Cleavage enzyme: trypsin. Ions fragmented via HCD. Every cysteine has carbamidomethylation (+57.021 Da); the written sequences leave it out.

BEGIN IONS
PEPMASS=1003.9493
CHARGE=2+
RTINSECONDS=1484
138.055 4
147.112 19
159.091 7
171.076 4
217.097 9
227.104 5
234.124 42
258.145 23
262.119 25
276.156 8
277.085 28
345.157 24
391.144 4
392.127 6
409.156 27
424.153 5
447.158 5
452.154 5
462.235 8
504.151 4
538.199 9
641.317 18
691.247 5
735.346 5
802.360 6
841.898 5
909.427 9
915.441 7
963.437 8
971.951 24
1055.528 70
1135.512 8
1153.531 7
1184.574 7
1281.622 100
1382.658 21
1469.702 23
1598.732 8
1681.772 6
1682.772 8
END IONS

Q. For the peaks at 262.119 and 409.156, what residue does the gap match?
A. The difference is 147.037, which corresponds to methionine (M) with oxidation, residue mass 147.035.

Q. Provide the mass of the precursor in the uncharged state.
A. 2005.884 Da, obtained as 2 × (m/z − 1.00728).

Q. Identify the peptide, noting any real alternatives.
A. NFM[Oxidation]ESTPEPRPNEWEK - 0.99

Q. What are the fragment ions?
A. y1 (147.112), y2 (276.156), y3 (462.235), y6 (802.360), y8 (1055.528), y9 (1184.574), y10 (1281.622), y10++ (641.317), y11 (1382.658), y12 (1469.702), y12++ (735.346), y13 (1598.732), b2 (262.119), b3 (409.156), b4 (538.199), y2-H2O (258.145), y14-CH4SO (1681.772), b3-CH4SO (345.157), b3-H2O (391.144), b3-NH3 (392.127), a2 (234.124), parent-CH4SO++ (971.951), PE internal (227.104), M[Oxidation]E internal (277.085), FM[Oxidation]E internal (424.153), Imm-W (159.091), y14-CH4SO M+1 (1682.772)

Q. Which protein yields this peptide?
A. Band 4.1-like protein 2 (EPB41L2, O43491), residues 654 to 669.

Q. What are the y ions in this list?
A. y1, y2, y3, y6, y8, y9, y10, y11, y12 and y13.

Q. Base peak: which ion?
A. m/z 1281.622 is identified as y10, representing the last 10 residues (PEPRPNEWEK), charge 1+.